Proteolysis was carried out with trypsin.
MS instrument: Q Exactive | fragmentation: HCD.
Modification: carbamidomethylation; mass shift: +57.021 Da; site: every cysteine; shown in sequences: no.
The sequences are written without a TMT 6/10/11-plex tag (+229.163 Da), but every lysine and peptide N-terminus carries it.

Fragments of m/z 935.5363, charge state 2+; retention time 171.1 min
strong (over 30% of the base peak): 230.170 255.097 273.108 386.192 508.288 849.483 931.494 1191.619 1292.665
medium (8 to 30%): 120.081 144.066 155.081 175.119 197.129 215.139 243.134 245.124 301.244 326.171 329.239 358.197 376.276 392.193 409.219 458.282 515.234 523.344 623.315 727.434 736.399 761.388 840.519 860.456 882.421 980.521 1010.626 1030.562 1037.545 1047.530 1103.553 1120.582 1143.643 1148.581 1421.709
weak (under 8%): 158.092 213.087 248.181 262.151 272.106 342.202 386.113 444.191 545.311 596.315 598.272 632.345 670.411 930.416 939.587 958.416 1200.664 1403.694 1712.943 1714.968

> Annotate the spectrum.
intact tag (230.17), b7+ (931.49), y1+ (376.28), b5+ (761.39), y4+ (727.43), b8+ (1030.56), b6+ (860.46), y5+ (840.52), b2+ (458.28), immonium F (120.08), b1+ (329.24), y2+ (523.34), a1+ (301.24), b9+ (1143.64), y7+ (1010.63), y3+ (670.41), b4+ (632.35), y6+ (939.59), b10+ (1200.66), b3+ (545.31)

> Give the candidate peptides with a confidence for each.
VESSEVAVIGFFK
Est. probability: 99%

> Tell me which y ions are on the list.
y1, y2, y3, y4, y5, y6 and y7.

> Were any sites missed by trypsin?
None present.

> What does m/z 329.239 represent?
Peak m/z 329.239 -> b1+: the first residue (V), charge 1+.